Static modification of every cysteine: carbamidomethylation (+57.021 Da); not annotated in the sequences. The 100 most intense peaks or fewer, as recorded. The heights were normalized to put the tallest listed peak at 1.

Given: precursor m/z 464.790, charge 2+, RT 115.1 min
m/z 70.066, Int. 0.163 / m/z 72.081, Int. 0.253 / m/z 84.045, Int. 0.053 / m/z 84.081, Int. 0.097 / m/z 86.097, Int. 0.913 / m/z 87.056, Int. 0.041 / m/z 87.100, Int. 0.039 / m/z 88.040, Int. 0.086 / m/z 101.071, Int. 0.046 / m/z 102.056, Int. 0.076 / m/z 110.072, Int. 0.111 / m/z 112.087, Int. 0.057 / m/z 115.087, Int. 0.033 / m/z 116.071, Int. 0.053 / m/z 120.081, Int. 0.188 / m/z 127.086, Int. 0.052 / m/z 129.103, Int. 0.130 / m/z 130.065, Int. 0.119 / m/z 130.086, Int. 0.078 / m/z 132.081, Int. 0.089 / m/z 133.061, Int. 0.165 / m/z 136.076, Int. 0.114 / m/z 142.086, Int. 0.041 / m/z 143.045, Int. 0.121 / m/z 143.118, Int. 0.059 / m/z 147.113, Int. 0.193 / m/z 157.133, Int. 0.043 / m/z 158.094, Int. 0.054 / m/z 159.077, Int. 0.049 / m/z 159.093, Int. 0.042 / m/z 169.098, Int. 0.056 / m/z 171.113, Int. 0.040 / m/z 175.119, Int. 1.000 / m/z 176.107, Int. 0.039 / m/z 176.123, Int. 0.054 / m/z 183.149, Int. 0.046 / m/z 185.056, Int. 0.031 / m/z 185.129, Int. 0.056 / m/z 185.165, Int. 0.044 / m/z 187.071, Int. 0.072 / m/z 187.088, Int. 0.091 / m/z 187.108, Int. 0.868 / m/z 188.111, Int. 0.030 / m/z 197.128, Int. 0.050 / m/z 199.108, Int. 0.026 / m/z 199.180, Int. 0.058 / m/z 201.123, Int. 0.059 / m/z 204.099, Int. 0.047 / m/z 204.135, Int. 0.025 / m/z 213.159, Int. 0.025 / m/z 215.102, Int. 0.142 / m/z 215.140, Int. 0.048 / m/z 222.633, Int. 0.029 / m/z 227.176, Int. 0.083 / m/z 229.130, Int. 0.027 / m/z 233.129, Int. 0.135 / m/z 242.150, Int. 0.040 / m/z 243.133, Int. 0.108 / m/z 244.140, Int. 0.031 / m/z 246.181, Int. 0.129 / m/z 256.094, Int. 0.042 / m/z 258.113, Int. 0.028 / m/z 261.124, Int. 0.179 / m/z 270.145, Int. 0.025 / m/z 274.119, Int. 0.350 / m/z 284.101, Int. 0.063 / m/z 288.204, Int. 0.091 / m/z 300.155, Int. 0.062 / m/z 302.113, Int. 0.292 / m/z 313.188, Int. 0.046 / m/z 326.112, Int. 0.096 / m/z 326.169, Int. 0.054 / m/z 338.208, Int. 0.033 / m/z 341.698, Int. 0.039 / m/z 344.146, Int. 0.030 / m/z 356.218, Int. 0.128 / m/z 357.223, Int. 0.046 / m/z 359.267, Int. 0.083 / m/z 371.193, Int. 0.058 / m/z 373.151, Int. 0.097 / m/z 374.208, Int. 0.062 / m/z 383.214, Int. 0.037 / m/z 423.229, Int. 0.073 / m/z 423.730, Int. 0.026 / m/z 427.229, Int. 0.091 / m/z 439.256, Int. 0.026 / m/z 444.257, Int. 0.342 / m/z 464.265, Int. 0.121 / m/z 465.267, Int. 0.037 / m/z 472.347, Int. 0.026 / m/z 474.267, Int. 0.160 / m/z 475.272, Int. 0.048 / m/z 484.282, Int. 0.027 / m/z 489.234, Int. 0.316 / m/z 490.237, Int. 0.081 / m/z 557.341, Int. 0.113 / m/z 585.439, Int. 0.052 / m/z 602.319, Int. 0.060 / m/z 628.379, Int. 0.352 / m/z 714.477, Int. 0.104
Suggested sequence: DVELIIVK
Confidence: almost certain
Monoisotopic mass: 927.5641 Da | Bond coverage: 6 of 7 | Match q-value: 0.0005 | Residues the ladder does not order: D1-V2
Matched peaks: 86.097 = Imm-L/I, 187.108 = a(2), 72.081 = Imm-V, 147.113 = y(1), 215.102 = b(2), 129.103 = y(1)-H2O, 246.181 = y(2), 356.218 = ELI internal, 714.477 = y(6), 84.081 = Imm-K-NH3, 88.040 = a(1), 359.267 = y(3), 130.086 = y(1)-NH3, 102.056 = Imm-E, 84.045 = Imm-E-H2O, 585.439 = y(5), 357.223 = ELI internal isotope, 87.100 = Imm-L/I isotope, 338.208 = ELI-H2O internal, 344.146 = b(3), 188.111 = a(2) isotope, 472.347 = y(4)

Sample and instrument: The study covers Caenorhabditis elegans and Homo sapiens. Enzyme: trypsin. Acquired on Q Exactive HF with HCD.